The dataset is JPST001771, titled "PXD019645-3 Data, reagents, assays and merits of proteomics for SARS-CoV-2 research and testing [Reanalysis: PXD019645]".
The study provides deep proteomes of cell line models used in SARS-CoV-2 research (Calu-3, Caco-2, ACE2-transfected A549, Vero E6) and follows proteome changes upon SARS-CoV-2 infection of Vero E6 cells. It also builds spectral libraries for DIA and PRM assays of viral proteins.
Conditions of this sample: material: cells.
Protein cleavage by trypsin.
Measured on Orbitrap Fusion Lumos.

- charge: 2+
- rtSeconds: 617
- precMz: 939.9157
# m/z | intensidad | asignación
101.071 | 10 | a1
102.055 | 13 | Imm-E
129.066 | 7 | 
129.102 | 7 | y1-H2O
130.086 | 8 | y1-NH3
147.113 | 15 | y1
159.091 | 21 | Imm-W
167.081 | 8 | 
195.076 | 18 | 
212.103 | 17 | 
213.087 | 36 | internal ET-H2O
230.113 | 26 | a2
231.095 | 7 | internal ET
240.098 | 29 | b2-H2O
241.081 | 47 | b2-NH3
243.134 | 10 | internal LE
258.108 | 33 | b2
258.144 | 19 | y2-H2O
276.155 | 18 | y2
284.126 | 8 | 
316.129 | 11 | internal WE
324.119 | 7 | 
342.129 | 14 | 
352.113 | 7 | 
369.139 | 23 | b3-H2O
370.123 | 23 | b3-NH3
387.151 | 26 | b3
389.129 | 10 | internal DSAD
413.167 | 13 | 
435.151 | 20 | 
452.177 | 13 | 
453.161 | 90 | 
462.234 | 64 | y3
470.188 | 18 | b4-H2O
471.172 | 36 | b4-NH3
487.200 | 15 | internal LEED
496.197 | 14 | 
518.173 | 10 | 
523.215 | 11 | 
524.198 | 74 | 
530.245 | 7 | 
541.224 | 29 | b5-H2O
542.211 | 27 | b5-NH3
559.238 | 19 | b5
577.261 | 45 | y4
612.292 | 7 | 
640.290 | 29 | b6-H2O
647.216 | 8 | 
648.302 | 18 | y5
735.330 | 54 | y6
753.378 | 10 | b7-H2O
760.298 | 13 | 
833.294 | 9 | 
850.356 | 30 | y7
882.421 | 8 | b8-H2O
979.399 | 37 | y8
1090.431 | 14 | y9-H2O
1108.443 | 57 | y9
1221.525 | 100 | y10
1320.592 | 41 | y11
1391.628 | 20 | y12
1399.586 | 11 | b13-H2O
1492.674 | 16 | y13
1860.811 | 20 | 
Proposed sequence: QEETAVLEEDSADWEK
Assignment confidence: 99%
Chemical formula: C79H119N19O34
Calculated monoisotopic mass: 1877.8167 Da
Mass error: +0.1 ppm
Neutral mass: 1877.817 Da
Stretches of unproven order: Q1-E2